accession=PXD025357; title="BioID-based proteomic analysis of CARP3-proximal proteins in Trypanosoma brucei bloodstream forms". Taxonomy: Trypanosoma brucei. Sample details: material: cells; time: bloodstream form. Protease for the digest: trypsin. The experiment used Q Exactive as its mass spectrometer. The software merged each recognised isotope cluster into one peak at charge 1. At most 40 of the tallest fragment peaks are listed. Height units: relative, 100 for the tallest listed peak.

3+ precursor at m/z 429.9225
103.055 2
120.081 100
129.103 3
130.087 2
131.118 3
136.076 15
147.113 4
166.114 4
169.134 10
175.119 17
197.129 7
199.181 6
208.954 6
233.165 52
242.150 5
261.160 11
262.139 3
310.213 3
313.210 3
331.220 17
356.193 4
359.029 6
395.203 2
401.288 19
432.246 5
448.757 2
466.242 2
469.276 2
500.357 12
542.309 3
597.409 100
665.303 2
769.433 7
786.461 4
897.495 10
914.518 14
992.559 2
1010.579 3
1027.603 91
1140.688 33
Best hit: FLLQNLIDRR
Estimated probability: 99%
Not ruled out: none
Elemental formula: C58H98N18O15; Intensity explained: 64%; Backbone bonds with an ion: 6 of 9; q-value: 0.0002; Protein match: MIF4G domain-containing protein (Tb11.01.2330, Q383M3); Position in protein: 289-298; Measured neutral mass: 1286.746 Da; Order not shown by the fragments: N5-D8
Marked peaks: 120.081 = F immonium | 1027.603 = y8 | 233.165 = a2 | 1140.688 = y9 | 175.119 = y1 | 331.220 = y2 | 914.518 = y7 | 261.160 = b2 | 897.495 = y7-NH3 | 769.433 = y6-NH3 | 242.150 = LQ internal | 356.193 = LQN internal | 786.461 = y6 | 166.114 = y2++ | 313.210 = y2-H2O | 542.309 = y4-NH3 | 1010.579 = y8-NH3 | 448.757 = y7-H2O++ | 469.276 = LLQN internal